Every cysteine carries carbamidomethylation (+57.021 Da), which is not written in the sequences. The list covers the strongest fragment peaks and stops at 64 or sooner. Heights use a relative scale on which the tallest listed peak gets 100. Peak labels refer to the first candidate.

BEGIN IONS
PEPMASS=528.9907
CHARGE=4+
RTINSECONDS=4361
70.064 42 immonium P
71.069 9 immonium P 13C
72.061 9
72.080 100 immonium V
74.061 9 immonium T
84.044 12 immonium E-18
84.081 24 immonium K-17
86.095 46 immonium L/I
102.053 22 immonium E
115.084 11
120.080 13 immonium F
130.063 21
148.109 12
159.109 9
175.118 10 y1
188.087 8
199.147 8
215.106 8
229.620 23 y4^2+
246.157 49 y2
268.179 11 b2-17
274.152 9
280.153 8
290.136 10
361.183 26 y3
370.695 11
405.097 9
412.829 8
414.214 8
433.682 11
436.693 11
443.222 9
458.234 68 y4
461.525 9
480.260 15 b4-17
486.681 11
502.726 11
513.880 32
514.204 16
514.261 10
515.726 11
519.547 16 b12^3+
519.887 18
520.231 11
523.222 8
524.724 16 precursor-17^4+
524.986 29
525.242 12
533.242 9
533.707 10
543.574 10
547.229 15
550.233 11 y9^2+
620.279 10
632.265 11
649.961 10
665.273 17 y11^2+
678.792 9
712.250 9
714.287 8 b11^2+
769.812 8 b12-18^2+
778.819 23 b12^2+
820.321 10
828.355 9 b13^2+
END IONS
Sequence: KRPDWTDDLDFEVPDAR with a calcium ion in place of two protons (+37.947 Da) (unlocalised)
Estimated confidence: fairly high
Source protein: 4Fe-4S dicluster domain-containing protein (hdrD, I3R150)
Location: 420-436

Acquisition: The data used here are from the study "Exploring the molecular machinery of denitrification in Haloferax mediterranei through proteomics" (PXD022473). The specimen is from Haloferax mediterranei ATCC 33500. Conditions of this sample: strain: R-4 (ATCC 33500); material: membrane fraction (detergent micelles); genotype: wild type; treatment: anaerobic with 50 mM nitrate (denitrifying); time: 6 days anaerobic incubation; medium: 20% salt water with 0.5% yeast extract; extract: Triton X-100 solubilised membrane proteins; method: reversed-phase peptide LC, positive ESI QTOF, Auto MS/MS. Enzyme used for proteolysis: trypsin. Spectra were acquired by CID fragmentation.